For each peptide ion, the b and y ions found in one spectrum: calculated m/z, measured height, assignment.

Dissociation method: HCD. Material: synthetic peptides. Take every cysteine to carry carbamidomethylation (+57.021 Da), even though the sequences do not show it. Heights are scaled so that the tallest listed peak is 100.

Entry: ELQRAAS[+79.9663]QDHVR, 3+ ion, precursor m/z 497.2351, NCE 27
175.1190: I = 47 (y1) | 206.1268: I = 65 (y3^2+) | 243.1339: I = 47 (b2) | 263.6403: I = 35 (y4^2+) | 274.1874: I = 56 (y2) | 299.6690: I = 10 (b5^2+) | 327.6695: I = 20 (y5^2+) | 411.2463: I = 100 (y3) |
526.2732: I = 93 (y4) | 527.2936: I = 32 (b4) | 560.2564: I = 46 (y9^2+) | 598.3307: I = 13 (b5) | 624.2857: I = 87 (y10^2+) | 654.3318: I = 18 (y5) | 669.3679: I = 29 (b6) | 680.8277: I = 16 (y11^2+)

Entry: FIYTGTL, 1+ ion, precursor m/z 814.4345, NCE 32
132.1019: I = 5 (y1) | 261.1598: I = 100 (b2) | 290.1711: I = 11 (y3) | 391.2187: I = 10 (y4) | 424.2231: I = 21 (b3) | 525.2708: I = 12 (b4) | 554.2820: I = 16 (y5) | 582.2922: I = 4 (b5) |
683.3399: I = 4 (b6)

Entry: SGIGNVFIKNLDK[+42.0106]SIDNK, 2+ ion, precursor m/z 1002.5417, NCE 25
261.1557: I = 100 (y2) | 376.1827: I = 45 (y3) | 528.2776: I = 51 (b6) | 576.2988: I = 17 (y5) | 746.4043: I = 87 (y6) | 788.4301: I = 42 (b8) | 861.4312: I = 29 (y7) | 872.4674: I = 10 (b16^2+) |
873.9729: I = 53 (y15^2+) | 929.4889: I = 10 (b17^2+) | 974.5153: I = 30 (y8) | 1088.5582: I = 76 (y9) | 1216.6532: I = 69 (y10) | 1258.6790: I = 67 (b12) | 1329.7373: I = 41 (y11) | 1428.7845: I = 27 (b13) |
1476.8057: I = 71 (y12) | 1628.9006: I = 16 (b15) | 1743.9276: I = 71 (b16)

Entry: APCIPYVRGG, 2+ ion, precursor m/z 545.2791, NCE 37
169.0972: I = 6 (b2) | 289.1619: I = 2 (y3) | 324.6768: I = 2 (y6^2+) | 329.1278: I = 25 (b3) | 388.2303: I = 1 (y4) | 442.2119: I = 2 (b4) | 509.7606: I = 2 (y9^2+) | 551.2936: I = 4 (y5) |
648.3464: I = 100 (y6) | 761.4304: I = 18 (y7) | 921.4611: I = 26 (y8) | 1018.5139: I = 2 (y9)

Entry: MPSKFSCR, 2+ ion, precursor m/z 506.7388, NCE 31
175.1190: I = 7 (y1) | 229.1005: I = 5 (b2) | 316.1326: I = 6 (b3) | 335.1496: I = 2 (y2) | 349.1761: I = 8 (y5^2+) | 392.6922: I = 14 (y6^2+) | 422.1816: I = 15 (y3) | 441.2185: I = 100 (y7^2+) |
444.2275: I = 3 (b4) | 569.2501: I = 52 (y4) | 697.3450: I = 23 (y5) | 784.3770: I = 65 (y6) | 881.4298: I = 51 (y7)

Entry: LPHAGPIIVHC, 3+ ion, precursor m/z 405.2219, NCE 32
179.0485: I = 14 (y1) | 211.1441: I = 4 (b2) | 238.6344: I = 4 (b5^2+) | 264.6336: I = 2 (y4^2+) | 287.1608: I = 4 (b6^2+) | 316.1074: I = 100 (y2) | 348.2030: I = 5 (b3) | 369.7020: I = 2 (y6^2+) |
415.1758: I = 37 (y3) | 419.2401: I = 6 (b4) | 476.2616: I = 35 (b5) | 502.2607: I = 9 (y9^2+) | 528.2599: I = 35 (y4) | 550.7871: I = 5 (y10^2+) | 573.3143: I = 14 (b6) | 641.3439: I = 6 (y5) |
686.3984: I = 16 (b7) | 738.3967: I = 3 (y6) | 795.4182: I = 4 (y7) | 866.4553: I = 7 (y8)

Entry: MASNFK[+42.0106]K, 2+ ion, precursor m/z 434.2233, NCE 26
147.1128: I = 5 (y1) | 203.0849: I = 29 (b2) | 290.1169: I = 3 (b3) | 317.2183: I = 16 (y2) | 333.1845: I = 1 (y5^2+) | 368.7030: I = 1 (y6^2+) | 464.2867: I = 13 (y3) | 578.3297: I = 12 (y4) |
665.3617: I = 100 (y5) | 736.3988: I = 79 (y6)

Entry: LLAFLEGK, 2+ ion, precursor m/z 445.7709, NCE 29
147.1128: I = 2 (y1) | 204.1343: I = 16 (y2) | 227.1754: I = 28 (b2) | 298.2125: I = 4 (b3) | 333.1768: I = 12 (y3) | 446.2609: I = 16 (y4) | 593.3293: I = 18 (y5) | 664.3665: I = 100 (y6) |
777.4505: I = 23 (y7)

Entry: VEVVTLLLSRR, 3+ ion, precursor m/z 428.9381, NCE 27
175.1190: I = 3 (y1) | 229.1183: I = 18 (b2) | 328.1867: I = 2 (b3) | 379.2558: I = 1 (y6^2+) | 429.7796: I = 11 (y7^2+) | 479.3138: I = 27 (y8^2+) | 528.8480: I = 100 (y9^2+) | 593.3693: I = 58 (y10^2+)

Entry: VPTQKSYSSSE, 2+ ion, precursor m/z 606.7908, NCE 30
148.0604: I = 13 (y1) | 197.1284: I = 12 (b2) | 235.0925: I = 23 (y2) | 298.1761: I = 1 (b3) | 322.1245: I = 7 (y3) | 409.1565: I = 3 (y4) | 426.2347: I = 3 (b4) | 508.7302: I = 2 (y9^2+) |
533.2642: I = 2 (b10^2+) | 554.3297: I = 2 (b5) | 557.2566: I = 100 (y10^2+) | 572.2198: I = 2 (y5) | 641.3617: I = 1 (b6) | 787.3469: I = 7 (y7) | 804.4250: I = 4 (b7) | 891.4570: I = 5 (b8) |
915.4054: I = 9 (y8) | 978.4891: I = 5 (b9) | 1016.4531: I = 23 (y9) | 1065.5211: I = 3 (b10) | 1113.5059: I = 11 (y10)

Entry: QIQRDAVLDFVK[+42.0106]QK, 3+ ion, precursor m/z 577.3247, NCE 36
147.1128: I = 34 (y1) | 242.1499: I = 7 (b2) | 275.1714: I = 23 (y2) | 356.6905: I = 10 (b6^2+) | 445.2769: I = 100 (y3) | 544.3453: I = 49 (y4) | 641.3365: I = 16 (b5) | 691.4138: I = 57 (y5) |
712.3737: I = 61 (b6) | 744.9121: I = 19 (y12^2+) | 801.4541: I = 9 (y13^2+) | 806.4407: I = 86 (y6) | 811.4421: I = 74 (b7) | 919.5247: I = 43 (y7) | 1039.5531: I = 10 (b9) | 1285.6899: I = 7 (b11)

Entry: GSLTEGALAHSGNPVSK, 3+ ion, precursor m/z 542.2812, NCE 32
145.0608: I = 12 (b2) | 147.1128: I = 12 (y1) | 234.1448: I = 42 (y2) | 258.1448: I = 7 (b3) | 333.2133: I = 2 (y3) | 359.1925: I = 9 (b4) | 413.2143: I = 19 (y8^2+) | 430.2660: I = 17 (y4) |
448.7329: I = 12 (y9^2+) | 505.2749: I = 13 (y10^2+) | 540.7935: I = 9 (y11^2+) | 544.3090: I = 2 (y5) | 569.3042: I = 70 (y12^2+) | 598.2888: I = 1 (b13^2+) | 601.3304: I = 12 (y6) | 633.8255: I = 58 (y13^2+) |
646.8151: I = 1 (b14^2+) | 684.3493: I = 100 (y14^2+) | 688.3624: I = 35 (y7) | 740.8914: I = 11 (y15^2+) | 825.4213: I = 32 (y8) | 896.4584: I = 21 (y9) | 1009.5425: I = 7 (y10) | 1080.5796: I = 1 (y11) |
1137.6011: I = 5 (y12)

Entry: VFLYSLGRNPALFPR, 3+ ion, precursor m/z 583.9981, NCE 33
175.1190: I = 3 (y1) | 247.1441: I = 35 (b2) | 272.1717: I = 6 (y2) | 360.2282: I = 6 (b3) | 419.2401: I = 5 (y3) | 514.2934: I = 10 (y9^2+) | 532.3242: I = 9 (y4) | 570.8354: I = 10 (y10^2+) |
603.3613: I = 2 (y5) | 614.3515: I = 47 (y11^2+) | 695.8831: I = 75 (y12^2+) | 700.4141: I = 8 (y6) | 752.4252: I = 100 (y13^2+) | 814.4570: I = 4 (y7) | 825.9594: I = 25 (y14^2+) | 1050.5731: I = 2 (b9)